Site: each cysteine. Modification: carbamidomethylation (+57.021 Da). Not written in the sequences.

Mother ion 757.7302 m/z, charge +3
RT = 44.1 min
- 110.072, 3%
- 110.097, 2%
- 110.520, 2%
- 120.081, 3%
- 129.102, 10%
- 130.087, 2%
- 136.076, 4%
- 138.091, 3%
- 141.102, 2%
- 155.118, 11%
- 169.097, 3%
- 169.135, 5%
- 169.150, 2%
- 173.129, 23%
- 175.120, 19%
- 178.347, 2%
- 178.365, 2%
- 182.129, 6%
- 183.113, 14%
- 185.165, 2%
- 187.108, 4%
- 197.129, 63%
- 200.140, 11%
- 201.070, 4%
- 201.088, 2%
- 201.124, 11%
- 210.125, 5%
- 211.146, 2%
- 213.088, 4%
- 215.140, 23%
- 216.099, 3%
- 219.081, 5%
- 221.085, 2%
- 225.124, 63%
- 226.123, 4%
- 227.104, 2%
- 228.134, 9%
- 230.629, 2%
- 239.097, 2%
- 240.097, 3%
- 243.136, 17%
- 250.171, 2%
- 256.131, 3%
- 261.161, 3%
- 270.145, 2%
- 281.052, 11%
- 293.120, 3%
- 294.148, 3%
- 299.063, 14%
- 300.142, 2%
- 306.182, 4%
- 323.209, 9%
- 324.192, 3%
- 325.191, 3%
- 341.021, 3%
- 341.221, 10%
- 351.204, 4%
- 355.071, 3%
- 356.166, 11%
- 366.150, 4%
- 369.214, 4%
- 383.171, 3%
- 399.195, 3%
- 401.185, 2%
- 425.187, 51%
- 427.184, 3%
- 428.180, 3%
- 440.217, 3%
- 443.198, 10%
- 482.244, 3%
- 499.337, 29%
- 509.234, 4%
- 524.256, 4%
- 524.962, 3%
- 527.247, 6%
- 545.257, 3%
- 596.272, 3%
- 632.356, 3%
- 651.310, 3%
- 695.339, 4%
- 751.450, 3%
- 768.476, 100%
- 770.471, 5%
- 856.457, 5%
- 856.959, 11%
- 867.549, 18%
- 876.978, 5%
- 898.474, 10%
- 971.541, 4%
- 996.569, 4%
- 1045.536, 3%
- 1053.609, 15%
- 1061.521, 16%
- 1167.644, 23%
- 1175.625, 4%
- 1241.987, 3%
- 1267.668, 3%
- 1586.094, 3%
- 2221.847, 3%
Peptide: (+42.01)-SLMSVSGAETVNGEVPATPVKR (90%)
Modifications: acetylation on the N-terminus
Formula: C96H163N27O34S
Calculated mass: 2270.1576 Da
Error: +4.9 ppm
Share of listed intensity explained: 57%
Source protein: RELT-like protein 1 (RELL1, Q8IUW5)
Position in protein: 244-265
Protein's organism: Homo sapiens
Residues whose order the peaks leave open: S1-L2, M3-V5, S6-V11, G13-E14, P16-T18, P19-K21
Peak assignments: y1 at 175.120, y4 at 499.337, y4(2+) at 250.171, y7 at 768.476, y8 at 867.549, y10 at 1053.609, y11 at 1167.644, y17(2+) at 856.457, b2 at 243.136, y7-NH3 at 751.450, b2-H2O at 225.124, b3-H2O at 356.166, b4-H2O at 443.198, a2 at 215.140, internal-PA-CO at 141.102, internal-PA at 169.097, internal-VP-CO at 169.135, internal-TV-CO at 173.129, internal-TV-H2O at 183.113, internal-SV at 187.108, internal-VP at 197.129, internal-MS-H2O at 201.070, internal-AE at 201.088, internal-TV at 201.124, internal-SGA at 216.099, internal-MS at 219.081, internal-PAT at 270.145, internal-VPAT at 369.214

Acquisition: organism=Homo sapiens. Proteins were subjected to digestion with trypsin. Method used for fragmentation: HCD.